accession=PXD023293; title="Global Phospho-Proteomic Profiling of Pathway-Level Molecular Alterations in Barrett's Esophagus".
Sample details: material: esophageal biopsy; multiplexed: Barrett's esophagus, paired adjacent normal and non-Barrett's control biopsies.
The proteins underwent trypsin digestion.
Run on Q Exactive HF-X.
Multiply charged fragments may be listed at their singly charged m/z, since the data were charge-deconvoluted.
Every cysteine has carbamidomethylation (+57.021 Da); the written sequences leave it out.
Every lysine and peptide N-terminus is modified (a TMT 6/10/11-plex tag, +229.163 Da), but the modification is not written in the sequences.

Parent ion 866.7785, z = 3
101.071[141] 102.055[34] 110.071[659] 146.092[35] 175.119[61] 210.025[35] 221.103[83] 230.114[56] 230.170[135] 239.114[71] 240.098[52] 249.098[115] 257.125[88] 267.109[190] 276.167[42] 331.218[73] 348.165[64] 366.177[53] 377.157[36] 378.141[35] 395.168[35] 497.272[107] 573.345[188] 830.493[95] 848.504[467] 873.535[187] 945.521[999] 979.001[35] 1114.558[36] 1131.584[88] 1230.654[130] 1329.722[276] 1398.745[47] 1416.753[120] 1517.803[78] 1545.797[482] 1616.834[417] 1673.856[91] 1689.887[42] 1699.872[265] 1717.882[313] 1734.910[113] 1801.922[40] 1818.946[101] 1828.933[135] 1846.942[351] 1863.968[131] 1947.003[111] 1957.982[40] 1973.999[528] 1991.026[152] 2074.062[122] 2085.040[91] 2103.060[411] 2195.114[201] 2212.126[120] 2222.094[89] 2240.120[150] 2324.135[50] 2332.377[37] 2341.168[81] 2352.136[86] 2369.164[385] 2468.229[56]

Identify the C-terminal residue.
Leucine or isoleucine (L/I).

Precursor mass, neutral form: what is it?
Evaluating 3 × (m/z − 1.00728) gives 2597.314 Da.

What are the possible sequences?
TIETRDGEVVSEATQQQHEVL
Match confidence: confident

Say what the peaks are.
immonium Q at 101.071 | immonium E at 102.055 | immonium H at 110.071 | int(TQ) at 230.114 | cleaved tag at 230.170 | int(HE-CO) at 239.114 | int(HE-H2O) at 249.098 | int(QQ) at 257.125 | int(HE) at 267.109 | b_1 at 331.218 | int(HEV-H2O) at 348.165 | int(HEV) at 366.177 | int(QHE-H2O) at 377.157 | int(QHE) at 395.168 | y_4 at 497.272 | b_3 at 573.345 | b_5 at 830.493 | b_6 at 945.521 | b_8-NH3 at 1114.558 | b_8 at 1131.584 | b_9 at 1230.654 | b_10 at 1329.722 | b_11-H2O at 1398.745 | b_11 at 1416.753 | a_12 at 1517.803 | b_12 at 1545.797 | b_13 at 1616.834 | a_14 at 1689.887 | b_14-H2O at 1699.872 | b_14 at 1717.882 | b_16 at 1973.999 | b_17-NH3 at 2085.040 | b_18-NH3 at 2222.094

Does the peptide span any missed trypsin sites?
1 missed, following R5.

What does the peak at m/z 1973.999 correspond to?
What appears at m/z 1973.999 is b_16, namely the first 16 residues (TIETRDGEVVSEATQQ), charge 1+.

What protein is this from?
Desmin (DES, P17661), residues 450 to 470.

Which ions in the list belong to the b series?
b1, b3, b5, b6, b8, b9, b10, b11, b12, b13, b14 and b16.